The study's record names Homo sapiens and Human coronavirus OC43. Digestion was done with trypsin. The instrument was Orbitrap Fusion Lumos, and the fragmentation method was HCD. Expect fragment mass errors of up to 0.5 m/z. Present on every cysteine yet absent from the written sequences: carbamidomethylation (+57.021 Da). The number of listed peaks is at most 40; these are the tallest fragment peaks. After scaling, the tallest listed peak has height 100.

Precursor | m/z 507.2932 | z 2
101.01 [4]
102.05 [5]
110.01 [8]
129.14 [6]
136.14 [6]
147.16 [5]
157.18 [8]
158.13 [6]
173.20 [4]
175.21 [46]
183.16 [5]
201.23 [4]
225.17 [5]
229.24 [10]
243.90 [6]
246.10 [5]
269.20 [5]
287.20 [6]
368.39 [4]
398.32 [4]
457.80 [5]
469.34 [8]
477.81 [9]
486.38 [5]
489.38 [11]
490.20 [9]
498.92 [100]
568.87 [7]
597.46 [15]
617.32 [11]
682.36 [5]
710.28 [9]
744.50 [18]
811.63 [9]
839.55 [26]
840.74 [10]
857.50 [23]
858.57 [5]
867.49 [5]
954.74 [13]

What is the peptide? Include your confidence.
1. RIAQQLER [0.98]

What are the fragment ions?
129.14 a1 | 157.18 y1-18 | 175.21 y1 | 287.20 y2-17 | 469.34 b4 | 597.46 b5 | 744.50 y6 | 839.55 b7 | 840.74 b7 iso1 | 857.50 y7 | 858.57 y7 iso1

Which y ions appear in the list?
y1, y6 and y7.

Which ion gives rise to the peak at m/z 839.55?
That's b7 at m/z 839.55, in other words the first 7 residues (RIAQQLE), charge 1+.